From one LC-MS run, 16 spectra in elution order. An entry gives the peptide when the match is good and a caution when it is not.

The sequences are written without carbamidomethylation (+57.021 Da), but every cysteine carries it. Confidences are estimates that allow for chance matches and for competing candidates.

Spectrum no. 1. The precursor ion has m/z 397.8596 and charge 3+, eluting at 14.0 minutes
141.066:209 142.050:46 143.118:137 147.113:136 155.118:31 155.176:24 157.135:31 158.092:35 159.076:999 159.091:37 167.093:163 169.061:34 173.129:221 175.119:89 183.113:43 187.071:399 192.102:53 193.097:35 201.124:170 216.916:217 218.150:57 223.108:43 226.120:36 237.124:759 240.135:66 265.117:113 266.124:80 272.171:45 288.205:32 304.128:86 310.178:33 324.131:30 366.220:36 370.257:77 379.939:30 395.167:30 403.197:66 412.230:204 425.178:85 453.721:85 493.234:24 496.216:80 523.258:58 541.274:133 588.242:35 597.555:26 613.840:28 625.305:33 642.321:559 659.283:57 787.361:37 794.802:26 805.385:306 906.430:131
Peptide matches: unassigned

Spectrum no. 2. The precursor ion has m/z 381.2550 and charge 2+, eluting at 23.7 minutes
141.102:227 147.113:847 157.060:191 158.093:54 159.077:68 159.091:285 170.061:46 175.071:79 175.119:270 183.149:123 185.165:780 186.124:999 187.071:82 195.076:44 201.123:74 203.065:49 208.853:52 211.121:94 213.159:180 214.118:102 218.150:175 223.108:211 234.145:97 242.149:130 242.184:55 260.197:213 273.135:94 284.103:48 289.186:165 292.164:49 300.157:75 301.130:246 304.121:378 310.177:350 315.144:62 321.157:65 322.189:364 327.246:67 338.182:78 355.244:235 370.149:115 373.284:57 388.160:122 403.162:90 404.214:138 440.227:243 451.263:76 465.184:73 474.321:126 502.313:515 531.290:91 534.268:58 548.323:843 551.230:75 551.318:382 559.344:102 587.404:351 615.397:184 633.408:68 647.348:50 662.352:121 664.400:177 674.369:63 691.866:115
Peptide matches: unknown

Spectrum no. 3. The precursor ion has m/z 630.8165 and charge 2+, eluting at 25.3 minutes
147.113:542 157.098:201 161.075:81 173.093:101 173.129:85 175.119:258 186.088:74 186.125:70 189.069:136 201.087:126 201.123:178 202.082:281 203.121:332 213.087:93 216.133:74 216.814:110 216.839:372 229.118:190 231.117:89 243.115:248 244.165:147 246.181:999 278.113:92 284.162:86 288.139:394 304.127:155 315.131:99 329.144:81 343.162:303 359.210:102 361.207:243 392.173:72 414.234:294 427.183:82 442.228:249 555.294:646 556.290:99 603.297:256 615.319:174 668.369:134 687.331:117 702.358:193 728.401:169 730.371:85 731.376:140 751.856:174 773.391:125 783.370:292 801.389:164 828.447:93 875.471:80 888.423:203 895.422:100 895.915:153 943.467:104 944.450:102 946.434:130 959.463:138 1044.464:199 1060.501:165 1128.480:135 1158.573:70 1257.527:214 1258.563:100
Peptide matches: no peptide assigned

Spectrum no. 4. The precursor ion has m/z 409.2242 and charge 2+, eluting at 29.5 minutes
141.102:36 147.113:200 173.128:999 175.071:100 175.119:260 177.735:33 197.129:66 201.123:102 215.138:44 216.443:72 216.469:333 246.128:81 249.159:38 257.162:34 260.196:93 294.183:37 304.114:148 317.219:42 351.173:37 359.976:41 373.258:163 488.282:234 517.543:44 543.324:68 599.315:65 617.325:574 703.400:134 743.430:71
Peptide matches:
* SLEDVVR | 0.75
Explained peaks: {"175.119": "y1", "373.258": "y3", "488.282": "y4", "617.325": "y5", "201.123": "b2", "257.162": "y2-NH3", "599.315": "y5-H2O", "173.128": "a2"}

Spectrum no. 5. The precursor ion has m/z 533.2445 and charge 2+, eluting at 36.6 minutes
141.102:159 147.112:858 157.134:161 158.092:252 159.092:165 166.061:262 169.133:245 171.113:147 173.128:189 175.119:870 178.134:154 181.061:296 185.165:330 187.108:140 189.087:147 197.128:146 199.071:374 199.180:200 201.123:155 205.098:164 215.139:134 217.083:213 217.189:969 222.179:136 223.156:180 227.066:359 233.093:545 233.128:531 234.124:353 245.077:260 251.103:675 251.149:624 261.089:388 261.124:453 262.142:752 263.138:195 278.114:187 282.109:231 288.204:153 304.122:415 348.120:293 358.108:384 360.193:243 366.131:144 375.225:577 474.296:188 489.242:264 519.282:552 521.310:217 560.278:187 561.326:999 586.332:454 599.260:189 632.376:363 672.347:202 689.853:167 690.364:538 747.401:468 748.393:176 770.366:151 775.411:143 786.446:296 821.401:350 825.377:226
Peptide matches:
* EDMESVLDK | 0.95
Chemical formula: C43H72N10O19S
Intensity explained: 29%
Explained peaks: {"147.112": "y1", "262.142": "y2", "375.225": "y3", "474.296": "y4", "561.326": "y5", "690.364": "y6", "821.401": "y7", "245.077": "b2", "672.347": "y6-H2O", "227.066": "b2-H2O", "358.108": "b3-H2O", "217.083": "a2", "348.120": "a3"}

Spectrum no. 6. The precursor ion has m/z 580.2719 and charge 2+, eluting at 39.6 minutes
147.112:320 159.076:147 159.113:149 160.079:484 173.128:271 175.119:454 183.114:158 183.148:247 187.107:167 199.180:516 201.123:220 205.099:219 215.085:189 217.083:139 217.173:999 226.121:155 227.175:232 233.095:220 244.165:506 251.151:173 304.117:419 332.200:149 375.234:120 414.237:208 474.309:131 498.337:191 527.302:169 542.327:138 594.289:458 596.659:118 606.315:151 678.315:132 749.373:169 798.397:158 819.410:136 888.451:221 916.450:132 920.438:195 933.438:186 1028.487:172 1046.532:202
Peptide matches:
* MTELYDYPK | 0.75
Explained peaks: {"147.112": "y1", "244.165": "y2", "798.397": "y6", "1028.487": "y8", "233.095": "b2", "215.085": "b2-H2O", "205.099": "a2"}

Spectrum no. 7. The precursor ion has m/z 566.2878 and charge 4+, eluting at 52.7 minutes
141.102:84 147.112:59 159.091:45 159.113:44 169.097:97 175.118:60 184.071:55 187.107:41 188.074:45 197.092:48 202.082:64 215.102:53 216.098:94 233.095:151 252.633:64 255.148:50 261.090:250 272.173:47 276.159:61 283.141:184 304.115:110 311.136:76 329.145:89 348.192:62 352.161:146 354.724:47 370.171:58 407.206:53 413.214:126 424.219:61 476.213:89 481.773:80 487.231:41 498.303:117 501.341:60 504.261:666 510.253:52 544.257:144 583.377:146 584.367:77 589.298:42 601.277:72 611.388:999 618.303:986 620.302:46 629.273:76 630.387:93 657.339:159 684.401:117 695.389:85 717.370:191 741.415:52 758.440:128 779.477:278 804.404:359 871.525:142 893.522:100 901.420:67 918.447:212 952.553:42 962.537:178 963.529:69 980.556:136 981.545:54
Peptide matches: unassigned

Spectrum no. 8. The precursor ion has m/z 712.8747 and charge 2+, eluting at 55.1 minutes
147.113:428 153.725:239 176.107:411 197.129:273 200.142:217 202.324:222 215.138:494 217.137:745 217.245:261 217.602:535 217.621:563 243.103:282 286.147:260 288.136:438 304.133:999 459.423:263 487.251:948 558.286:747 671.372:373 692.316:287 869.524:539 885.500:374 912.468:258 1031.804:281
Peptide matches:
* FTGAYTLIAPNEK | 0.90
Chemical formula: C66H101N15O20
Intensity explained: 32%
Explained peaks: {"147.113": "y1", "487.251": "y4", "558.286": "y5", "671.372": "y6", "885.500": "y8", "288.136": "b3-H2O"}

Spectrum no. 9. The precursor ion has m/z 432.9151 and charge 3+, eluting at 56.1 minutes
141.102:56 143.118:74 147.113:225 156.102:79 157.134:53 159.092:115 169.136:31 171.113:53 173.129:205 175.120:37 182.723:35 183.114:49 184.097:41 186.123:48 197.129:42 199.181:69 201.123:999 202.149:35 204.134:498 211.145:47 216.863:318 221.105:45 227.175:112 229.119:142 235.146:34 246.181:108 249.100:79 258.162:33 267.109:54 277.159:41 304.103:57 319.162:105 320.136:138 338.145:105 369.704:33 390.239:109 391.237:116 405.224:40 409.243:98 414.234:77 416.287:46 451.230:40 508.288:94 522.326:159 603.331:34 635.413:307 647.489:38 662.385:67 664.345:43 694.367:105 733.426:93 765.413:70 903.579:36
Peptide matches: none found

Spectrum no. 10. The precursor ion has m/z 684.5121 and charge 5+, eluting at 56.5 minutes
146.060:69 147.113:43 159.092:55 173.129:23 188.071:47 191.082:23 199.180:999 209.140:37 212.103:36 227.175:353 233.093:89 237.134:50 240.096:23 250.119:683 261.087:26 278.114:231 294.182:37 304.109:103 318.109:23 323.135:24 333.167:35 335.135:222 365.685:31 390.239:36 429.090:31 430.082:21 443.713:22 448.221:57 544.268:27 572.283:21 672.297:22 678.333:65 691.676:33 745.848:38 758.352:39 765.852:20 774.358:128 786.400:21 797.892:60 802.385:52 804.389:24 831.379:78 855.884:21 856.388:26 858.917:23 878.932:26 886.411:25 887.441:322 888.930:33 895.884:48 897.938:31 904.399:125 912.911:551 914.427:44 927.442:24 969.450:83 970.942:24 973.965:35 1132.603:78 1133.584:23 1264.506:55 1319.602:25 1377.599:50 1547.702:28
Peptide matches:
* VDRNSWQEGDTYTCVVMHEALHNHYTQK | 0.60
Explained peaks: {"147.113": "y1", "927.442": "y7", "804.389": "y13²⁺", "572.283": "b5", "758.352": "b6", "886.411": "b7", "443.713": "b7²⁺", "831.379": "b21³⁺", "745.848": "y12-H2O²⁺", "159.092": "Imm-W"}

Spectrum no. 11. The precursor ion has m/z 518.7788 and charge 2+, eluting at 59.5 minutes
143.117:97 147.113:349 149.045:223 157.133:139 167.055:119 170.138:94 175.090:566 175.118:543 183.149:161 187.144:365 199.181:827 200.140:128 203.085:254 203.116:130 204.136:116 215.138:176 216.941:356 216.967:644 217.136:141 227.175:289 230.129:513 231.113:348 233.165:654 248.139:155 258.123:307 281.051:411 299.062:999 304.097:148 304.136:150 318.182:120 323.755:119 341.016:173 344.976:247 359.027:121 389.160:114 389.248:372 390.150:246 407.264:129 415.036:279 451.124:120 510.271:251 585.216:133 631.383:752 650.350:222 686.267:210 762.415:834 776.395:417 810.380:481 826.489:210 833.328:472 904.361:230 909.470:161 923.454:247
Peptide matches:
* LLCGADFLK | 0.80
Explained peaks: {"147.113": "y1", "407.264": "y3", "650.350": "y6", "810.380": "y7", "227.175": "b2", "199.181": "a2"}

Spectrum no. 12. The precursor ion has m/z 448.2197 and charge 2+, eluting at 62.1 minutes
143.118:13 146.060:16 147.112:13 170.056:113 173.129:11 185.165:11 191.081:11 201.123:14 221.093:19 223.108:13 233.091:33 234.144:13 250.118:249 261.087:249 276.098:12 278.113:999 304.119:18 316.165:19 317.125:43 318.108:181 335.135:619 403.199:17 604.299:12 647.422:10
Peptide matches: unassigned

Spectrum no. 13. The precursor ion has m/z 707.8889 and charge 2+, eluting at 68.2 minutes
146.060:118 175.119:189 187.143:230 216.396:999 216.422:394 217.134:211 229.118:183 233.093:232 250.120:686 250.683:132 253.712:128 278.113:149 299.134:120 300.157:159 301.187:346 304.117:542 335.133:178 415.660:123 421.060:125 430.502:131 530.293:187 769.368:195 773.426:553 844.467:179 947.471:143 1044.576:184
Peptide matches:
* IDAATGIPITTWR | 0.85
Chemical formula: C64H103N17O19
Intensity explained: 19%
Explained peaks: {"175.119": "y1", "773.426": "y6", "1044.576": "y9", "229.118": "b2", "300.157": "b3"}

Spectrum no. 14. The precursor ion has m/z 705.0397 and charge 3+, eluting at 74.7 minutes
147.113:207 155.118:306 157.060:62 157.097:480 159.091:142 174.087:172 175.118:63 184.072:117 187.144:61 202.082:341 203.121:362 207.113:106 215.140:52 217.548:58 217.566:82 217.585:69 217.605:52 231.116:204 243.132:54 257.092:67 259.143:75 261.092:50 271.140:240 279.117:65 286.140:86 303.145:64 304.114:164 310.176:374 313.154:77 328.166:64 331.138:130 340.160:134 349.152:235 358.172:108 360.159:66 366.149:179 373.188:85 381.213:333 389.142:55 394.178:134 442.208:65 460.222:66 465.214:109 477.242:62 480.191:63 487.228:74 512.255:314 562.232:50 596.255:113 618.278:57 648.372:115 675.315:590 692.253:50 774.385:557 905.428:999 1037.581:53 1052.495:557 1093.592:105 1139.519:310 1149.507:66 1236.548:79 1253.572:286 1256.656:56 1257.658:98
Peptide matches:
* VMELVDAVYGPYKPYQLK | 0.60
Explained peaks: {"147.113": "y1", "648.372": "y5", "1256.656": "y10", "231.116": "b2", "360.159": "b3", "203.121": "a2"}
Probably mixed in: GVNSFMVYMAYK, 2+, precursor 705.33. Ions: b2 157.097, b3 271.140, y2 310.176, b4 358.172, y3 381.213, y4 512.255, y5 675.315, y6 774.385, y7 905.428, y8 1052.495, y9 1139.519, y10 1253.572

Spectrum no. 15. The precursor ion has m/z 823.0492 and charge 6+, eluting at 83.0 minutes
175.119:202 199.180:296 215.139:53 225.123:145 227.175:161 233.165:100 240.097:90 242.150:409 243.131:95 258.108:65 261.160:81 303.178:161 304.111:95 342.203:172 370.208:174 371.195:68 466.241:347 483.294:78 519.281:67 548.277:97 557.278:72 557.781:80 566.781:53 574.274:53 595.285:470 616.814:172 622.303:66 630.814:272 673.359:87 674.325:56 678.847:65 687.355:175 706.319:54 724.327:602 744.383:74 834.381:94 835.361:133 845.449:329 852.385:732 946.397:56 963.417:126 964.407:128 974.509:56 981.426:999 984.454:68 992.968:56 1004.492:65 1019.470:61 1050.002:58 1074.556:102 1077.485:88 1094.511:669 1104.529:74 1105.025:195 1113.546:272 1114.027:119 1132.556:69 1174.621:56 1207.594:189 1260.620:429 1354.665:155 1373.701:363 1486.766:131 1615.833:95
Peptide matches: unknown

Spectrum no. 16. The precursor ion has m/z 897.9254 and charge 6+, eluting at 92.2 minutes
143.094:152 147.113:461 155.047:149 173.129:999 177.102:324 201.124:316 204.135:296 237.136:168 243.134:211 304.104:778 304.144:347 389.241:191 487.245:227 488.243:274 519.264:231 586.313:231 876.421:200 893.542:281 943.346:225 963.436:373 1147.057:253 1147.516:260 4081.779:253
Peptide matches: no reliable match

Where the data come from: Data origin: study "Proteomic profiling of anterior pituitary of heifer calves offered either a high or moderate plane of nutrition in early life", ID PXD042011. Sample: Bos taurus. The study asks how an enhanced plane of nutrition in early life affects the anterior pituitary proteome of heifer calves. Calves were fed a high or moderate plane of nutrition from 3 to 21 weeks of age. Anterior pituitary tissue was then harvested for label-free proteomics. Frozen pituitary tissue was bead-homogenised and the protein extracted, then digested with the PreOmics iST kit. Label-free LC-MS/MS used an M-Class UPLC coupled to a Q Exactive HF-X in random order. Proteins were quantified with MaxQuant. Sample details: material: anterior pituitary; treatment: high plane of nutrition; time: 21 weeks of age. Enzyme used for proteolysis: trypsin. Peptide fragmentation: HCD.